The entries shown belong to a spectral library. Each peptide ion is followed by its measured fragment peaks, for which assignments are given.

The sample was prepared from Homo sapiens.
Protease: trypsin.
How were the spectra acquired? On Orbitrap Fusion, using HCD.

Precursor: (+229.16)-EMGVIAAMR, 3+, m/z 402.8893
120.080:44  133.096:22  136.075:102  143.081:30(internal AA)
157.132:52(internal IA-CO)  158.092:140(y(1)-NH3)  159.076:136  174.070:64
175.088:51(internal AM-CO)  175.118:827(y(1))  185.127:60(internal IA)  187.071:21
203.084:41(internal AM)  211.106:27  217.081:22  226.271:128
228.134:95  230.169:227(tag ion)  245.076:76  246.125:19
248.179:27  256.163:23(internal IAA)  268.138:34  269.122:48
274.102:33  286.150:122  288.194:32  289.133:143(y(2)-NH3)
290.132:21  303.176:61  306.157:72(y(2))  317.201:28
331.217:76(a(1))  342.156:22  359.212:261(b(1))  360.166:71(y(3)-NH3)
367.205:31  368.194:26  374.286:70  376.276:102
377.196:275(y(3))  385.217:48  393.234:30  394.234:50
400.275:17  431.205:40(y(4)-NH3)  448.232:759(y(4))  457.296:27
462.255:61(a(2))  490.252:218(b(2))  493.300:42  503.282:18
513.271:20  519.277:81(a(3))  531.286:128  546.268:53
547.273:1000(b(3))  561.316:244(y(5))  597.361:18  598.361:27
618.347:328  645.423:67  646.328:505  759.438:26
Estimated probability: 99%

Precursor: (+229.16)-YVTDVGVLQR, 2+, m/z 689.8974
120.081:45  136.076:82(immonium Y)  158.092:94(y(1)-NH3)  173.149:51
175.119:609(y(1))  175.157:37  176.159:55  186.152:41
188.159:80  226.245:47  226.277:217  230.169:1000(tag ion)
242.150:89(internal LQ)  248.181:33  251.643:35  252.097:35
256.165:43(internal VGV)  268.140:62  269.125:95  286.149:184(y(2)-NH3)
303.178:84(y(2))  316.150:46(internal VTD)  343.257:35  365.236:182(a(1))
376.277:107  377.275:35  382.209:77  392.232:35
393.233:398(b(1))  399.236:96(y(3)-NH3)  416.262:52(y(3))  464.307:63(a(2))
472.240:46  490.317:62  492.300:210(b(2))  572.352:86(y(5))
593.353:77(b(3))  636.392:56  654.399:49(y(6)-NH3)  655.386:37
667.885:57  671.418:951(y(6))  708.375:695(b(4))  708.532:34
786.451:97(y(7))  787.444:55  807.440:142(b(5))  863.456:40
864.466:694(b(6))  887.488:224(y(8))  888.503:73  935.540:99(a(7))
963.539:252(b(7))  986.566:243(y(9))  1076.629:74(b(8))  1077.610:55
1149.615:150  1160.629:37  1203.637:61  1204.645:90
1205.614:48  1206.648:61  1220.653:155  1221.655:519
Estimated probability: 99%

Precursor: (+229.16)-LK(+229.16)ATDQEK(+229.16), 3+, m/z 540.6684
120.080:39  133.042:94  136.075:61  155.081:39
173.149:80  175.118:73  175.156:48  188.159:63
226.260:68  230.169:1000(tag ion)  233.128:61  248.180:171
273.211:40  301.205:61  301.243:40  301.688:59
315.259:41(a(1))  331.215:79  343.252:53(b(1))  359.211:222
367.225:42  372.239:83  376.149:64  376.274:371(y(1))
386.258:78  416.269:42  444.299:47  470.297:61
472.296:89  487.307:85(y(2)-H2O)  490.312:64  491.300:48
494.314:119(b(5) 2+)  499.344:63  505.320:191(y(2))  505.993:70
509.809:91  510.307:122  513.328:47  532.276:55
533.271:49  534.319:44  573.315:50  574.318:50
591.824:60  602.378:74  620.307:75  627.348:69
633.375:76(y(3))  647.301:133  704.320:261  723.421:47
731.439:177  731.935:214  785.467:45  849.456:40(y(5))
920.499:99(y(6))  921.516:110  922.515:128  923.527:195
924.526:224  927.517:104  1303.750:61  1304.731:47
Estimated probability: 99%

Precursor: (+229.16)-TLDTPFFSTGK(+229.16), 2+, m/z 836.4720
120.081:138(immonium F)  136.075:39  173.150:51  175.118:40
175.156:61  176.160:75  186.154:35  188.159:61
217.132:35(internal PF-CO)  226.270:193  230.170:728(tag ion)  245.128:51(internal PF)
248.180:79  287.191:75  303.221:150(a(1))  331.218:298(b(1))
343.252:24  346.176:28(internal TPF)  376.275:169(y(1))  392.196:40(internal PFF)
416.306:62(a(2))  433.296:208(y(2))  444.301:161(b(2))  487.339:46
534.343:172(y(3))  558.326:42  559.327:1000(b(3))  616.353:72
621.375:198(y(4))  632.377:100(a(4))  642.367:35(b(4)-H2O)  660.376:299(b(4))
713.396:32  757.425:26(b(5))  768.443:186(y(5))  814.465:79
827.465:82(precursor-H2O 2+)  855.444:50  876.500:49(a(6))  904.496:106(b(6))
915.521:87  916.506:24  1012.565:409(y(7))  1023.568:52(a(7))
1051.562:89(b(7))  1069.589:55  1095.620:26  1113.609:203(y(8))
1138.589:39(b(8))  1139.607:26  1221.640:25(b(9)-H2O)  1228.647:94(y(9))
1239.631:27(b(9))  1314.678:30  1341.728:47(y(10))  1442.774:41
1443.748:32  1471.809:30  1496.798:41  1498.795:36
1499.800:40  1513.809:43  1514.808:170  1517.811:120
Estimated probability: 99%

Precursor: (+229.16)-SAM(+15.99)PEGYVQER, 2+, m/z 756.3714
136.075:94(immonium Y)  158.092:45(y(1)-NH3)  173.150:27  175.119:242(y(1))
186.153:19  188.160:33  202.179:17  226.264:58
227.102:21  228.135:19  230.169:193(tag ion)  247.196:25
258.109:19  269.125:22  284.124:26(internal PEG)  287.134:19(y(2)-NH3)
289.206:126(a(1))  317.201:125(b(1))  360.244:93(a(2))  377.698:17
388.238:160(b(2))  397.184:36  398.167:29  415.193:26(y(3)-NH3)
432.222:22(y(3))  443.280:36  447.186:23(internal PEGY)  471.274:118(b(3)-CH4SO)
535.273:51(b(3))  669.369:21  681.352:83  694.356:19(y(5))
695.370:25  697.366:46(b(5)-CH4SO)  709.367:20  715.365:35
723.875:57  724.371:1000(precursor-CH4SO 2+)  748.857:57  751.369:145(y(6))
754.391:103(b(6)-CH4SO)  818.389:22(b(6))  889.464:47  917.455:126(b(7)-CH4SO)
918.472:22  934.424:41  960.447:24(y(8)-NH3)  975.447:111
977.468:204(y(8))  981.450:20(b(7))  1016.524:61(b(8)-CH4SO)  1060.506:111(y(9)-CH4SO)
1105.524:25  1131.547:83(y(10)-CH4SO)  1144.579:20(b(9)-CH4SO)  1218.568:89
1273.613:53  1275.585:42  1276.604:19  1289.616:39
1290.617:99  1291.608:205  1292.619:248  1294.643:45
Estimated probability: 99%

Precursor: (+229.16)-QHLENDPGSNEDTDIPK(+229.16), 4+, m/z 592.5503
120.081:21  133.042:30  155.081:33(internal PG)  175.119:25
199.071:51(internal DT-H2O)  201.122:26  214.118:20  217.081:34(internal DT)
224.103:45(internal PGS-H2O)  226.082:31(internal EN-H2O)  226.257:64  226.289:35
227.065:28  230.170:216(tag ion)  234.150:34  237.167:233(y(2) 2+)
237.196:20  242.113:34(internal PGS)  244.092:34(internal EN)  248.148:38(b(2) 2+)
304.689:26(b(3) 2+)  314.096:24  338.145:26  356.156:44(internal PGSN)
358.227:91(b(1))  369.210:60(b(4) 2+)  376.275:260(y(1))  426.231:60(b(5) 2+)
467.291:24(a(2))  472.323:35  473.327:1000(y(2))  474.738:32(b(6)-H2O 2+)
475.234:69(b(6)-NH3 2+)  478.220:21  483.745:399(b(6) 2+)  485.196:27(internal PGSNE)
495.285:188(b(2))  497.327:54  497.826:54  532.276:32(b(7) 2+)
551.776:23(b(8)-H2O 2+)  552.276:38  560.782:95(b(8) 2+)  586.410:32(y(3))
595.290:61(b(9)-H2O 2+)  600.223:46(internal PGSNED)  604.300:35(b(9) 2+)  608.370:83(b(3))
609.263:20  652.314:34(b(10)-H2O 2+)  661.311:22  701.431:27(y(4))
712.337:41  726.335:27  737.412:64(b(4))  809.449:21
816.293:33  851.454:62(b(5))  874.369:21  894.481:20
948.475:29(b(6)-H2O)  949.460:42(b(6)-NH3)  966.481:332(b(6))  1120.563:21(b(8))
Estimated probability: 99%